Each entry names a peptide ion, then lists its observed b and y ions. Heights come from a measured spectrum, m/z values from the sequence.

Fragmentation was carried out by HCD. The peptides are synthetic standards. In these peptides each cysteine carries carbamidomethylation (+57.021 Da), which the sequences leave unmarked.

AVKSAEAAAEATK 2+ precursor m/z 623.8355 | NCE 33
538.783=100% = y11^2+
948.463=93% = y10
861.431=30% = y9
661.352=25% = y7
790.394=23% = y8
1076.558=21% = y11
248.160=18% = y2
319.198=18% = y3
171.113=15% = b2
386.240=14% = b4
590.314=14% = y6
147.113=13% = y1
519.277=13% = y5
448.240=12% = y4
588.317=8% = y12^2+
299.208=7% = b3
457.277=6% = b5
586.320=5% = b6
657.357=4% = b7
728.394=3% = b8
799.431=3% = b9
928.473=3% = b10
400.219=2% = b9^2+
999.511=2% = b11
1100.558=1% = b12

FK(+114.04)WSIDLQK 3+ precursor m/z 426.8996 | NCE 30
503.282=100% = y4
388.255=30% = y3
663.325=27% = b4
703.398=25% = y6
616.366=24% = y5
275.171=19% = y2
147.113=17% = y1
390.214=12% = b2
889.478=11% = y7
576.293=10% = b3
308.687=3% = y5^2+
252.145=2% = y4^2+
776.409=2% = b5

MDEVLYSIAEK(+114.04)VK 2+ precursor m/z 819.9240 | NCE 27
1051.578=100% = y8
888.515=74% = y7
1164.662=65% = y9
376.117=56% = b3
475.186=38% = b4
688.399=37% = y5
801.483=22% = y6
247.075=17% = b2
588.270=17% = b5
617.362=14% = y4
488.319=11% = y3
1263.731=10% = y10
751.333=9% = b6
147.113=6% = y1
246.181=4% = y2
838.365=3% = b7
1392.773=3% = y11
632.369=2% = y10^2+
696.890=2% = y11^2+
951.449=2% = b8
1492.735=2% = b12
1507.800=2% = y12
582.835=1% = y9^2+
754.404=1% = y12^2+

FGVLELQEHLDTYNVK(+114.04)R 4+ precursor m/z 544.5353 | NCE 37
417.250=100% = b4
205.097=92% = b2
630.368=86% = y4
516.325=60% = y3
304.166=50% = b3
175.119=48% = y1
1009.506=43% = y7
1122.590=27% = y8
894.479=26% = y6
815.421=23% = y12^2+
793.432=19% = y5
879.938=19% = b15^2+
1259.649=13% = y9
641.327=12% = b11^2+
758.879=9% = y11^2+
936.484=8% = y14^2+
546.292=7% = b5
694.849=7% = y10^2+
1388.692=6% = y10
258.666=5% = y3^2+
315.688=2% = y4^2+
397.219=2% = y5^2+
659.376=2% = b6
1053.536=2% = b9
1281.647=2% = b11
1516.750=2% = y11
561.799=1% = y8^2+
691.851=1% = b12^2+
1382.695=1% = b12

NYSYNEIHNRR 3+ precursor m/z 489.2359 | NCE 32
594.797=100% = y9^2+
551.281=40% = y8^2+
469.749=17% = y7^2+
676.329=15% = y10^2+
348.207=8% = y5^2+
175.119=6% = y1
278.114=5% = b2
412.728=5% = y6^2+
291.665=2% = y4^2+
365.146=1% = b3
582.322=1% = y4

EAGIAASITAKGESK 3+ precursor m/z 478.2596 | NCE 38
720.389=100% = y7
420.209=52% = y4
234.145=49% = y2
619.341=41% = y6
548.304=37% = y5
460.756=30% = y9^2+
920.505=30% = y9
147.113=27% = y1
496.275=22% = y10^2+
360.698=21% = y7^2+
833.473=20% = y8
531.793=18% = y11^2+
201.087=13% = b2
258.108=11% = b3
417.240=11% = y8^2+
991.542=9% = y10
1062.579=6% = y11
363.187=4% = y3
310.174=3% = y6^2+
371.193=1% = b4

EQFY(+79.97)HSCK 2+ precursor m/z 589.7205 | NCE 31
921.332=100% = y6
774.264=60% = y5
461.170=56% = y6^2+
394.175=46% = y3
531.234=46% = y4
147.113=43% = y1
258.108=35% = b2
307.143=24% = y2
1032.328=7% = b7
387.636=6% = y5^2+
525.199=5% = y7^2+

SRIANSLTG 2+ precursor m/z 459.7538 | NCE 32
629.337=100% = b6
742.421=62% = b7
177.087=57% = y2
542.305=27% = b5
422.238=18% = b8^2+
315.172=8% = b6^2+
428.262=7% = b4
244.140=6% = b2

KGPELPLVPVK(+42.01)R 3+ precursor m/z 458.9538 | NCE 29
541.346=100% = y4
735.440=62% = b7
271.176=47% = y4^2+
525.303=25% = b5
834.508=11% = b8
444.293=10% = y3
311.682=8% = b6^2+
345.224=7% = y2
640.414=5% = y5
175.119=4% = y1
622.356=3% = b6
320.711=2% = y5^2+
412.219=1% = b4

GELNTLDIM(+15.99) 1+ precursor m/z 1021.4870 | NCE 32
166.053=100% = y1
279.137=94% = y2
300.155=81% = b3
515.246=72% = b5
743.357=39% = b7
187.071=38% = b2
394.164=38% = y3
507.248=33% = y4
608.296=30% = y5
628.330=27% = b6
414.198=24% = b4
856.441=11% = b8